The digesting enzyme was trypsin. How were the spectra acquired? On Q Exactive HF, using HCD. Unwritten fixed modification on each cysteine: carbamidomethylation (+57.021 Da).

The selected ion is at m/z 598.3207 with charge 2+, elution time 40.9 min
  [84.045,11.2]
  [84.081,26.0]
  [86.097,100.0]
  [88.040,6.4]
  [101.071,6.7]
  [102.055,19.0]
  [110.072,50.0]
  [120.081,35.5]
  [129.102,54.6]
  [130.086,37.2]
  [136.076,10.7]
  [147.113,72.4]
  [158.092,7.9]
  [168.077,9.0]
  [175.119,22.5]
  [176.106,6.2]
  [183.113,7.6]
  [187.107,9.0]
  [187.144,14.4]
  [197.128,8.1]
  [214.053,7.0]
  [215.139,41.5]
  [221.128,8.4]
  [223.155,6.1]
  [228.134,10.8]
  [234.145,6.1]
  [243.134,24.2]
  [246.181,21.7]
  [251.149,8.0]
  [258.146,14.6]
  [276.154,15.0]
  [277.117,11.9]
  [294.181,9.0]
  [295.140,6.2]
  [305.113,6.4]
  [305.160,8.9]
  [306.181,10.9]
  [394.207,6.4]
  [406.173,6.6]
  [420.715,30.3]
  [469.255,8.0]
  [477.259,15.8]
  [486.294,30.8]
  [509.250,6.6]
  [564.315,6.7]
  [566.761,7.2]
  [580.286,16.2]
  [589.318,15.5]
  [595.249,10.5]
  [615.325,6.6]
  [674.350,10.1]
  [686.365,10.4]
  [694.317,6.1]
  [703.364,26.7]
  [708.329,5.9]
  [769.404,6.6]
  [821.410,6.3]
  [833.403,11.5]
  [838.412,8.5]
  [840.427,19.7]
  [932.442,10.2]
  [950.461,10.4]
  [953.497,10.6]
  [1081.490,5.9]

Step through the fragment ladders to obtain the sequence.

The precursor has m/z 598.3207 and charge 2+, which gives a neutral mass of 1194.627 Da.

y series, read from the C-terminus, starting from water plus a proton (19.018):
y1 147.113: +128.095 = K
y2 246.181: +99.068 = V
y 703.364: +457.183 = a gap, not read here
y 840.427: +137.063 = H
y 953.497: +113.070 = L/I
Gap from the last y ion to MH+: 242.14 = a gap that may be E + L/I, or K + N (this step gives no order)

For the b series, read from the N-terminus and start from a proton (1.007):
b2 243.134: +242.127 = a gap that may be E + L/I, or K + N (this step gives no order)
b 564.315: +321.181 = a gap, not read here
b 821.410: +257.095 = a gap that may be C(+57.02) + P, or E + Q (this step gives no order)
b 950.461: +129.051 = E
Beyond the last b ion, up to the whole peptide (MH+, less water): 227.16 = a gap that may be K + V (this step gives no order)

Between the cleavages of b 564.315 and y 703.364, by the precursor mass: 71.04 = A

That gives <gap 242.127>LHA<gap 257.095>EVK; these steps do not settle the rest. Read L as L or I.

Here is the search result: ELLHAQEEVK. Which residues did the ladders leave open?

EL weighs 242.127, for the gap of 242.127.
QE weighs 257.101, for the gap of 257.095.
The peptide's calculated mass is 1194.624 Da.

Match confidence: 99%
Peak labels:
86.097: imm L/I
147.113: y1
129.102: y1-H2O
110.072: imm H
215.139: a2
130.086: y1-NH3
420.715: y7++
703.364: y6
84.081: imm K-NH3
243.134: b2
246.181: y2
840.427: y7
102.055: a1
477.259: y8++
589.318: precursor-H2O++
84.045: imm E-H2O
953.497: y8
950.461: b8
932.442: b8-H2O
251.149: internal LH
564.315: b5
101.071: imm Q
821.410: b7
223.155: internal LH-CO